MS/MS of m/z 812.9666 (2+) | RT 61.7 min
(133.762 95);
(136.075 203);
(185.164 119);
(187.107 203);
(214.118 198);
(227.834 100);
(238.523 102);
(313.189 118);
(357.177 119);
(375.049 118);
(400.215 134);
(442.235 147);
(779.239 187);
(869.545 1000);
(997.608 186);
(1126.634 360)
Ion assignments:
187.107: b2+
214.118: internal-VN
313.189: internal-VVN
357.177: internal-VEQ
400.215: b4+
869.545: y8+
997.608: y9+
1126.634: y10+
Top hit: SVVNVEQPILSAQLK (prob. 90%)
Mods: none; Precursor error: -0.6 ppm; Matched intensity: 68%; Bond coverage: 5 of 14; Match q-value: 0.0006; Protein's organism: Paramecium tetraurelia; Precursor neutral mass: 1623.919 Da; Order taken from the database: S1-V2, V3-N4, P8-K15

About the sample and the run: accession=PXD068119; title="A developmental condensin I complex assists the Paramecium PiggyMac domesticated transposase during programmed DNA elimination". The sample was sourced from Paramecium tetraurelia. enzyme=trypsin. Instrument of acquisition: timsTOF Pro 2.